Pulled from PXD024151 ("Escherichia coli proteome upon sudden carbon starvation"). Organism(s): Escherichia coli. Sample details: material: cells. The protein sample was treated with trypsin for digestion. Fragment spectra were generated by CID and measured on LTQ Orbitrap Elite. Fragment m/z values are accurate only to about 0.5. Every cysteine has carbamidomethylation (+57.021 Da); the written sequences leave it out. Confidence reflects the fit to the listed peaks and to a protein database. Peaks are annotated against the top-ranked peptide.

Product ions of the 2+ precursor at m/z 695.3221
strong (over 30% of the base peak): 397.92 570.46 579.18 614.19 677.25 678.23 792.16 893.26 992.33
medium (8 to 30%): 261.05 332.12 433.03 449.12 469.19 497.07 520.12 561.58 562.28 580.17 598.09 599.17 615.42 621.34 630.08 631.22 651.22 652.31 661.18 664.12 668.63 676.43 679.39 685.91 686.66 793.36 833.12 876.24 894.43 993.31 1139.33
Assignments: y2 +NK (261.05), y3 +A (332.12), y4 +T (433.03), y5 +S (520.12), y7 +GT (678.23), y8 +N (792.16), y9 +T (893.26), y10 +V (992.33), y11 +M[Oxidation] (1139.33), y11(2+) (570.46), b3 +SYM[Oxidation] (397.92), b4 +V (497.07), b5 +T (598.09), y7-NH3 (661.18), y9-NH3 (876.24), y7 isotope (679.39), y8 isotope (793.36), y9 isotope (894.43), y10 isotope (993.31)
Top candidate: SYM[Oxidation]VTNGTSTANK - 99%
Modified residues: oxidation on M3
Calculated mass: 1388.6242 Da
Protein: Inducible lysine decarboxylase (cadA, P0A9H4)
Species: Escherichia coli
Measured neutral mass: 1388.630 Da